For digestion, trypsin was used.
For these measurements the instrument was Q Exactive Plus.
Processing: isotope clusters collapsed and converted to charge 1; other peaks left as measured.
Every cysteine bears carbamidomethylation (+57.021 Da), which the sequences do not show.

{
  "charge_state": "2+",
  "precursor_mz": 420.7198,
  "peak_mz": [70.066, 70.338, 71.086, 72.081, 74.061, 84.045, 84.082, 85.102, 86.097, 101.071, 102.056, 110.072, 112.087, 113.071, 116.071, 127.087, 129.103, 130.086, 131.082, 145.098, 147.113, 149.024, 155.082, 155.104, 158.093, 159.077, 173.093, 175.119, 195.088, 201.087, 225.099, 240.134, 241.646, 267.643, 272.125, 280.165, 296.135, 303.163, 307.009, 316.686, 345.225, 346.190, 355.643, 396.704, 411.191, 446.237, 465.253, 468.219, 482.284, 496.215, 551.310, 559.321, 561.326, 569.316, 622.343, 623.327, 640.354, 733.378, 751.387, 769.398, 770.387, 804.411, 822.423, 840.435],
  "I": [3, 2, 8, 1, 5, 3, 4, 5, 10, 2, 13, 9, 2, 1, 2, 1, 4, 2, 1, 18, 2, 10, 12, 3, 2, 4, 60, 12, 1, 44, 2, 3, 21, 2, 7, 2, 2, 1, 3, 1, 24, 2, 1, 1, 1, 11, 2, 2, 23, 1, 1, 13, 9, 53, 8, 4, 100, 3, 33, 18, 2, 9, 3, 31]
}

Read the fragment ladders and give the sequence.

The uncharged mass of the precursor at m/z 420.7198 (2+) is 839.425 Da.

y ladder as read from the C-terminus, with water plus a proton (19.018) as the base:
y1 175.119: +156.101 = R
y3 345.225: +170.106 = possibly A + V, or G + L/I
y4 482.284: +137.059 = H
y5 569.316: +87.032 = S
y6 640.354: +71.038 = A
y7 769.398: +129.044 = E
Delta (MH+ - last y): 71.03 = A

b ions in order from the N-terminus, measured from a proton (1.007):
b2 201.087: +200.080 = possibly A + E
b3 272.125: +71.038 = A
b5 496.215: +224.090 = possibly H + S
MH+ minus water minus the last b ion: 326.21 = residues left unassigned

Partial sequence: AEASH<170.106>R.

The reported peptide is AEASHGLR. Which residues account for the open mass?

GL accounts for the 170.106 gap (calc. 170.106).
Total: 839.425 Da calculated, 839.425 Da from the precursor.

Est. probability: 0.99
Marked peaks: y6 at 640.35; a2 at 173.09; y5 at 569.32; b2 at 201.09; y7-18 at 751.39; precursor at 840.44; y3 at 345.23; y4 at 482.28; y4(2+) at 241.65; y7 at 769.40; immonium E at 102.06; y1 at 175.12; immonium L/I at 86.10; immonium H at 110.07; y6-18 at 622.34; b3 at 272.13; y6-17 at 623.33; internal AS at 159.08; immonium E-18 at 84.05; internal SH at 225.10; y4-17 at 465.25; immonium R-17 at 112.09; a5 at 468.22; y1-17 at 158.09; internal ASH at 296.14; internal AS-28 at 131.08; b5 at 496.22; y5-18 at 551.31; internal HG at 195.09